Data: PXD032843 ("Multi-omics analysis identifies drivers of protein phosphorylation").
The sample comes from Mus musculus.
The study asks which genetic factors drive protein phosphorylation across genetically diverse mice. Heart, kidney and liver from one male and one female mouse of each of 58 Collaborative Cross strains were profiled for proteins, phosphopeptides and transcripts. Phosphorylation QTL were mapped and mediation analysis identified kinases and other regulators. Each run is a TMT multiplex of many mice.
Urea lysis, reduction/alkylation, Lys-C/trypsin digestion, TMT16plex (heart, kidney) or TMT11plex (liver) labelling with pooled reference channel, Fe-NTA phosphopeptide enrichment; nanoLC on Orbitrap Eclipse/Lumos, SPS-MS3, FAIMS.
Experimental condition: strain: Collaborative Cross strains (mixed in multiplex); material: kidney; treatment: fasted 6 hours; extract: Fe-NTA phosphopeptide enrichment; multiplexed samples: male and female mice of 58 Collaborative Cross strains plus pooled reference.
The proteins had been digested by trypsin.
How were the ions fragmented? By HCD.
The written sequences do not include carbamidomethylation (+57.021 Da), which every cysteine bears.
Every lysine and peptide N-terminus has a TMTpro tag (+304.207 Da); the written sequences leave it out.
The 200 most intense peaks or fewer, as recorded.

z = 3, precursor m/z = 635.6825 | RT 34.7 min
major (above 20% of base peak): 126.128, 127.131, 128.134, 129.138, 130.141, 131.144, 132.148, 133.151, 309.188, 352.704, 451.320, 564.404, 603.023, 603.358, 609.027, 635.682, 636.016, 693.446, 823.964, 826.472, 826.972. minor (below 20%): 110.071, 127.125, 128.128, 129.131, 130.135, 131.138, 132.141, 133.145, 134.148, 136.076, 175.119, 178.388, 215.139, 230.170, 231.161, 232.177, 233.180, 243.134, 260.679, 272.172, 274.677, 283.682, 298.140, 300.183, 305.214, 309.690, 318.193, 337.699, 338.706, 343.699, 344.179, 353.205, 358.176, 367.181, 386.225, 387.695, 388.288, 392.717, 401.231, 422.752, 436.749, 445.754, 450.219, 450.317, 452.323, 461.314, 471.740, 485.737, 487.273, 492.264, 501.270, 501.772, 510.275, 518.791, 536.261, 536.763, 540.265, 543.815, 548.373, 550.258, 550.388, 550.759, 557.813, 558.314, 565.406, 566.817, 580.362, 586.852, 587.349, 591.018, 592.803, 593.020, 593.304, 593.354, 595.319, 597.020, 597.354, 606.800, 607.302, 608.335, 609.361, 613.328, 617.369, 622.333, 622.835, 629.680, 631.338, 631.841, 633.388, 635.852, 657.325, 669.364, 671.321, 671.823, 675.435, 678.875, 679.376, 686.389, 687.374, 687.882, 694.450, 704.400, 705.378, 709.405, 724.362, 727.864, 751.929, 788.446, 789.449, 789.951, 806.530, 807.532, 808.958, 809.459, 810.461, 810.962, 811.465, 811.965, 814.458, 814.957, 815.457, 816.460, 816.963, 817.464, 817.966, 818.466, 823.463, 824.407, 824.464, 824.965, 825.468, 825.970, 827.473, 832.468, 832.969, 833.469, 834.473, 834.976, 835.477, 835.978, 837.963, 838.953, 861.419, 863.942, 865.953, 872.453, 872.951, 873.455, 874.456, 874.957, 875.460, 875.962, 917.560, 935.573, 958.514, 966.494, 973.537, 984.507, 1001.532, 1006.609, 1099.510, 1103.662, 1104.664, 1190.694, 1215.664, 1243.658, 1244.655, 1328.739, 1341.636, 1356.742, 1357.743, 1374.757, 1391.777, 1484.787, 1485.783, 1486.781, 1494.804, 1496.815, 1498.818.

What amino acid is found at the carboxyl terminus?
Lysine [K].

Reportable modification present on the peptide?
Yes, this peptide carries phosphorylation on S3.

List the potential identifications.
RSS(+79.97)SPAELELK (prob. 0.85); RS(+79.97)SSPAELELK (prob. 0.05); RSSS(+79.97)PAELELK (prob. 0.05)
These differ only in where the modification sits.

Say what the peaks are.
126.13 [reporter] | 127.13 [reporter] | 127.13 [reporter] | 128.13 [reporter] | 128.13 [reporter] | 129.13 [reporter] | 129.14 [reporter] | 130.14 [reporter] | 130.14 [reporter] | 131.14 [reporter] | 131.14 [reporter] | 132.14 [reporter] | 132.15 [reporter] | 133.15 [reporter] | 133.15 [reporter] | 134.15 [reporter] | 215.14 [EL-28 internal] | 231.16 [b1^2+] | 243.13 [EL internal] | 274.68 [b2^2+] | 298.14 [PAE internal] | 305.21 [tag ion] | 309.19 [b3-98^2+] | 309.69 [b3-98^2+ 13C] | 352.70 [b4-98^2+] | 353.21 [b4-98^2+ 13C] | 358.18 [b3^2+] | 401.23 [b5-98^2+] | 436.75 [b6-98^2+] | 450.22 [b5^2+] | 451.32 [y1] | 452.32 [y1 13C] | 461.31 [b1] | 485.74 [b6^2+] | 501.27 [b7-98^2+] | 501.77 [b7-98^2+ 13C] | 540.27 [PAELE internal] | 550.26 [b7^2+] | 550.76 [b7^2+ 13C] | 557.81 [b8-98^2+] | 558.31 [b8-98^2+ 13C] | 564.40 [y2] | 565.41 [y2 13C] | 586.85 [y8-18^2+] | 603.02 [p-98^3+] | 603.36 [p-98^3+ 13C] | 606.80 [b8^2+] | 607.30 [b8^2+ 13C] | 617.37 [b3-98] | 622.33 [b9-98^2+] | 622.84 [b9-98^2+ 13C] | 629.68 [p-18^3+] | 635.68 [p^3+] | 636.02 [p^3+ 13C] | 671.32 [b9^2+] | 671.82 [b9^2+ 13C] | 675.44 [y3-18] | 678.88 [b10-98^2+] | 679.38 [b10-98^2+ 13C] | 693.45 [y3] | 694.45 [y3 13C] | 704.40 [b4-98] | 727.86 [b10^2+] | 806.53 [y4] | 807.53 [y4 13C] | 917.56 [y5-18] | 935.57 [y5] | 1001.53 [b7-98] | 1006.61 [y6] | 1099.51 [b7] | 1103.66 [y7] | 1104.66 [y7 13C] | 1190.69 [y8] | 1243.66 [b9-98] | 1244.66 [b9-98 13C] | 1341.64 [b9] | 1356.74 [b10-98] | 1357.74 [b10-98 13C]

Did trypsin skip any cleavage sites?
Missed after R1; count 1.

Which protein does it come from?
Ral GTPase-activating protein subunit alpha-2 (Ralgapa2, A3KGS3), residues 817 to 827.

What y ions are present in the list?
y1, y2, y3, y4, y5, y6, y7 and y8.